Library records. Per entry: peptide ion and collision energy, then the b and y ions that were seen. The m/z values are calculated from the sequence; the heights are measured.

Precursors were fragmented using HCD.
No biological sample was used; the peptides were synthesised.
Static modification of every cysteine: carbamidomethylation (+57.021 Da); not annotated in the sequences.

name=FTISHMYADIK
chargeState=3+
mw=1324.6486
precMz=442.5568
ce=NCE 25
Product m/z        relative abundance Ion
147.113            210                y1+
249.123            290                b2+
260.197            979                y2+
293.653            30                 b5++
370.686            20                 y6++
375.224            20                 y3+
439.215            310                y7++
446.261            70                 y4+
482.731            509                y8++
533.737            40                 b9++
539.273            909                y9++
586.298            30                 b5+
589.797            999                y10++
609.324            160                y5+
717.339            20                 b6+
740.365            170                y6+
877.424            60                 y7+
964.456            150                y8+
1066.466           30                 b9+
$$$$

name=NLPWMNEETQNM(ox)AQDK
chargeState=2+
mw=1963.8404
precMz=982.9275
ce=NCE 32
Product m/z        relative abundance Ion
147.113            150                y1+
228.134            250                b2+
262.140            360                y2+
325.187            370                b3+
390.198            170                y3+
461.235            310                y4+
511.266            80                 b4+
608.271            150                y5+
642.307            80                 b5+
722.314            350                y6+
756.350            40                 b6+
820.838            100                y13++
850.372            200                y7+
869.364            999                y14++
885.392            30                 b7+
925.906            40                 y15++
951.420            410                y8+
1080.463           340                y9+
1209.505           230                y10+
1243.541           50                 b10+
1323.548           539                y11+
1454.589           480                y12+
1640.668           110                y13+
1737.721           130                y14+
$$$$

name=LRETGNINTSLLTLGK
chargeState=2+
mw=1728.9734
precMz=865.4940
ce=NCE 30
Product m/z        relative abundance Ion
147.113            260                y1+
204.134            999                y2+
270.192            30                 b2+
317.218            599                y3+
399.235            30                 b3+
418.266            629                y4+
449.741            70                 b8++
500.265            240                b9++
531.350            240                y5+
543.781            130                b10++
557.304            20                 b5+
600.323            130                b11++
644.434            80                 y6+
656.865            80                 b12++
671.347            140                b6+
707.388            240                b13++
731.466            60                 y7+
784.431            220                b7+
832.514            30                 y8+
898.474            200                b8+
946.557            90                 y9+
999.522            170                b9+
1086.554           370                b10+
1199.638           579                b11+
1312.722           450                b12+
1331.753           30                 y13+
1413.770           360                b13+
1460.796           30                 y14+
1526.854           280                b14+
1583.875           130                b15+
$$$$

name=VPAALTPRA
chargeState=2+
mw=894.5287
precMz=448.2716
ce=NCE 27
Product m/z        relative abundance Ion
197.128            70                 b2+
268.166            30                 b3+
339.203            30                 b4+
343.209            30                 y3+
398.737            999                y8++
444.257            100                y4+
557.341            120                y5+
628.378            210                y6+
699.415            300                y7+
796.468            80                 y8+
$$$$

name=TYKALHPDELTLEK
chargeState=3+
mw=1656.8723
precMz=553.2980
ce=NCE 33
Product m/z        relative abundance Ion
147.113            430                y1+
265.118            200                b2+
276.155            210                y2+
357.700            80                 b6++
389.239            130                y3+
393.213            20                 b3+
463.740            80                 b8++
464.250            120                b4+
472.750            829                y8++
490.287            150                y4+
528.261            110                b9++
541.280            260                y9++
577.334            70                 b5+
584.803            110                b10++
597.822            60                 y10++
603.371            110                y5+
633.340            360                y11++
635.327            100                b11++
691.869            30                 b12++
697.388            999                y12++
714.393            410                b6+
732.414            200                y6+
778.920            100                y13++
847.441            270                y7+
926.473            60                 b8+
944.494            779                y8+
1081.552           80                 y9+
1168.600           30                 b10+
1194.636           20                 y10+
1265.674           30                 y11+
1269.647           30                 b11+
$$$$

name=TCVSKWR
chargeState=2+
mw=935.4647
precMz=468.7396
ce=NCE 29
Product m/z        relative abundance Ion
175.119            110                y1+
262.086            529                b2+
338.200            30                 y5++
361.154            30                 b3+
361.198            120                y2+
418.216            390                y6++
489.293            110                y3+
576.325            729                y4+
675.394            999                y5+
835.424            90                 y6+
$$$$

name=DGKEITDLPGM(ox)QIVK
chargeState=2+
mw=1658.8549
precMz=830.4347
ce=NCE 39
Product m/z        relative abundance Ion
147.113            160                y1+
173.056            40                 b2+
246.181            130                y2+
301.151            230                b3+
359.265            60                 y3+
430.193            999                b4+
451.262            150                y8++
487.324            90                 y4+
634.359            30                 y5+
644.325            40                 b6+
691.381            40                 y6+
759.352            100                b7+
788.433            240                y7+
872.436            100                b8+
901.518            60                 y8+
1016.544           20                 y9+
1026.510           20                 b10+
1117.592           50                 y10+
1230.676           20                 y11+
$$$$

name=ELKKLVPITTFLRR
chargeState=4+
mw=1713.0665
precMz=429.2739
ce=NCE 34
Product m/z        relative abundance Ion
175.119            110                y1+
296.190            10                 y4++
335.206            220                y8+++
346.714            30                 y5++
397.238            380                y6++
444.304            10                 y3+
453.780            300                y7++
499.324            10                 b4+
502.306            999                y8++
551.840            30                 y9++
591.373            20                 y4+
608.382            20                 y10++
612.408            20                 b5+
692.420            10                 y5+
711.476            10                 b6+
793.468            30                 y6+
$$$$

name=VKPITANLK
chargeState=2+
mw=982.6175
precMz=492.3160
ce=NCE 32
Product m/z        relative abundance Ion
147.113            40                 y1+
228.171            150                b2+
374.240            50                 y3+
378.734            360                y7++
442.782            70                 y8++
445.277            40                 y4+
546.325            200                y5+
659.409            80                 y6+
756.461            999                y7+
$$$$

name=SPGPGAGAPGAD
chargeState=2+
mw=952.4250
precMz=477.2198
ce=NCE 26
Product m/z        relative abundance Ion
134.045            709                y1+
205.082            230                y2+
262.103            70                 y3+
359.156            749                y4+
524.246            70                 b7+
595.283            949                b8+
749.358            999                b10+
820.395            330                b11+
$$$$

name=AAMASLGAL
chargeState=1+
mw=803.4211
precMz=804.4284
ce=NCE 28
Product m/z        relative abundance Ion
260.160            320                y3+
274.122            866                b3+
345.159            599                b4+
373.245            320                y4+
432.191            826                b5+
460.277            413                y5+
545.275            546                b6+
602.297            999                b7+
673.334            679                b8+
$$$$

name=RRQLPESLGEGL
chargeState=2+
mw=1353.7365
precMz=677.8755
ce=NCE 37
Product m/z        relative abundance Ion
132.102            261                y1+
189.123            565                y2+
313.210            87                 b2+
375.187            130                y4+
390.727            782                b6++
434.243            391                b7++
441.268            87                 b3+
488.271            43                 y5+
490.785            130                b8++
519.296            391                b9++
554.352            130                b4+
575.304            174                y6+
583.817            999                b10++
612.328            391                b11++
780.448            87                 b6+
801.399            217                y8+
$$$$

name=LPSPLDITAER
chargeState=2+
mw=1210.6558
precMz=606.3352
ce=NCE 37
Product m/z        relative abundance Ion
175.119            240                y1+
211.144            460                b2+
298.176            160                b3+
304.162            40                 y2+
375.199            100                y3+
457.751            619                y8++
476.246            340                y4+
501.267            80                 y9++
549.793            50                 y10++
589.330            689                y5+
623.340            20                 b6+
704.357            949                y6+
817.441            450                y7+
914.494            999                y8+
1001.526           709                y9+
1098.579           150                y10+
$$$$